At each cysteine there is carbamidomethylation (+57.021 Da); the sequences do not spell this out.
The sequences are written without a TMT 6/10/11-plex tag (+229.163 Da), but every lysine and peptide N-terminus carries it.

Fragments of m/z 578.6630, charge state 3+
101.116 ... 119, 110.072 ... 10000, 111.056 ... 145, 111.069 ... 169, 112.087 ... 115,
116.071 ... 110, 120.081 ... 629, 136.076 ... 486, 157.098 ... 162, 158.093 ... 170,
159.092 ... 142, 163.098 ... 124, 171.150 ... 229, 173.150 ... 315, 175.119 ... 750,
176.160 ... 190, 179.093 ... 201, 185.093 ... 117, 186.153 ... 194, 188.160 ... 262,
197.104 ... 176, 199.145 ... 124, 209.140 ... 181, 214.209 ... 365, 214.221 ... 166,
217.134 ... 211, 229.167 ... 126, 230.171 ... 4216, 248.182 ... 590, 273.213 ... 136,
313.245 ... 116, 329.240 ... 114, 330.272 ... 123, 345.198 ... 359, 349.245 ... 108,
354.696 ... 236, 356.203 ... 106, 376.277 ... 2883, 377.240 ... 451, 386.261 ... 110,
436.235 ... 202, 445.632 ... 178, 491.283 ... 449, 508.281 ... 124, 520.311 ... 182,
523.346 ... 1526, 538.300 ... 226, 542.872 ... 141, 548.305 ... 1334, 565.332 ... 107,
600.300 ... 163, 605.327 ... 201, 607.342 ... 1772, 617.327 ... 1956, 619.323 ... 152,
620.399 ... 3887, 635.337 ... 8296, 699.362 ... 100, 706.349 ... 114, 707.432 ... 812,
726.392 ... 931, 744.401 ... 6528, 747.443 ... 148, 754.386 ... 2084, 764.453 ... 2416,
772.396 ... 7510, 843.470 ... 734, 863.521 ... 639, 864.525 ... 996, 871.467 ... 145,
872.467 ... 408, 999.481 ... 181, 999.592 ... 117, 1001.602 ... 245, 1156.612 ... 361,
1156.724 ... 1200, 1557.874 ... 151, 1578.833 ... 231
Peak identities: 376.28 = y1; 523.35 = y2; 620.40 = y3; 707.43 = y4; 764.45 = y5; 863.52 = y6; 377.24 = b1; 491.28 = b2; 548.31 = b3; 635.34 = b4; 772.40 = b5; 871.47 = b6; 436.24 = b6 2+; 617.33 = b4-H2O; 754.39 = b5-H2O; 349.25 = a1; 520.31 = a3; 607.34 = a4; 744.40 = a5; 843.47 = a6; 157.10 = internal VG; 171.15 = internal VV-CO; 185.09 = internal SP; 199.15 = internal VV; 110.07 = imm H; 120.08 = imm F; 230.17 = cleaved tag
ID: FNGSHVVGSPFK
Confidence in the match: very strong
PTMs: only the fixed ones | Elemental formula: C75[13C]8H126N18[15N]2O20 | Precursor error: +0.3 ppm | Backbone bonds with an ion: 11 of 11 | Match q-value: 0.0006

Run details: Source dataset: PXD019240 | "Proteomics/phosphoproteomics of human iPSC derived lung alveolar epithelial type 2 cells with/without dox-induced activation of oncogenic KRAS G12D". Biological source: Homo sapiens. Recorded for this sample: strain: iPSC line with NKX2-1 GFP and SFTPC tdTomato reporters; material: iPSC-derived alveolar epithelial type 2 cells; genotype: doxycycline-inducible KRAS G12D in AAVS1; extract: whole proteome; tmt mix: doxycycline vs vehicle. Digestion: trypsin. Data were collected on Q Exactive HF-X. Where isotope peaks gave a fragment's charge, it was converted to its singly charged m/z.